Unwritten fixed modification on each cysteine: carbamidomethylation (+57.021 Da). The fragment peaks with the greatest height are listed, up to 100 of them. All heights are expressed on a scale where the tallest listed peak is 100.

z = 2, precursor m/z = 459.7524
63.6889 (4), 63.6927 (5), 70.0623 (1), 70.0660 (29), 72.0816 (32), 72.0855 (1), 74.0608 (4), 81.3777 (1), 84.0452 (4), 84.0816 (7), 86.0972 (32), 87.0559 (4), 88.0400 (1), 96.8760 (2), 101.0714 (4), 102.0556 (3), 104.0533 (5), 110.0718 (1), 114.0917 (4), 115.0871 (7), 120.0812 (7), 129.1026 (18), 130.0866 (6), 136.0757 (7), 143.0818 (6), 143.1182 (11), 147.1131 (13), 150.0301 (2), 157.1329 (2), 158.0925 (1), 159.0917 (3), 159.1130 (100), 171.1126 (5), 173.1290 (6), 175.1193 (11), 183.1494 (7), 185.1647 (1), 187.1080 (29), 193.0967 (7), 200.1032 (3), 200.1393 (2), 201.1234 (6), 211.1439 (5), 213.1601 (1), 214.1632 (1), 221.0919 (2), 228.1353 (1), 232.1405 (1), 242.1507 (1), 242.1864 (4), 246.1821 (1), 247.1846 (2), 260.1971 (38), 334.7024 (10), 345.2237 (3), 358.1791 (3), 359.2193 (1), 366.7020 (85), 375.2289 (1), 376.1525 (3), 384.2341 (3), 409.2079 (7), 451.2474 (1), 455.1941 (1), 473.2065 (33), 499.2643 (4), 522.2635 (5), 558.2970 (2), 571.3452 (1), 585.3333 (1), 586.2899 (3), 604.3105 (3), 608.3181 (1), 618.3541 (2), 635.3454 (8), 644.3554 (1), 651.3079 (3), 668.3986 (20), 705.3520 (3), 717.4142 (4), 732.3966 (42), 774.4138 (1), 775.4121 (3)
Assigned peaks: 70.0660 [imm. P], 72.0816 [imm. V], 84.0816 [imm. K-NH3], 86.0972 [imm. L/I], 88.0400 [imm. D], 104.0533 [imm. M], 129.1026 [y1-H2O], 130.0866 [y1-NH3], 147.1131 [y1], 159.1130 [a2], 183.1494 [int(PL-CO)], 187.1080 [b2], 211.1439 [int(PL)], 242.1864 [y2-H2O], 260.1971 [y2], 334.7024 [y6-CH4SO^2], 358.1791 [int(PLM[Oxidation])], 366.7020 [y6^2], 375.2289 [y3], 376.1525 [int(LM[Oxidation]D)], 473.2065 [int(PLM[Oxidation]D)], 522.2635 [y4], 571.3452 [y5-CH4SO], 586.2899 [int(PLM[Oxidation]DI)], 635.3454 [y5], 668.3986 [y6-CH4SO], 732.3966 [y6]
ID: SVPLM[Oxidation]DIK
Estimated confidence: 99%
Alternative assignments: -
PTMs: oxidation on M5
Elemental formula: C40H71N9O13S
Error: +1.1 ppm
Bonds covered: 6 of 7
Precursor neutral mass: 917.490 Da

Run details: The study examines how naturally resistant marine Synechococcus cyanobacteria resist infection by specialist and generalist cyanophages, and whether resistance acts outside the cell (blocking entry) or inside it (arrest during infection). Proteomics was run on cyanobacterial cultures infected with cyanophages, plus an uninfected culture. The peptides result from digestion with trypsin. Data were collected with HCD fragmentation on Q Exactive.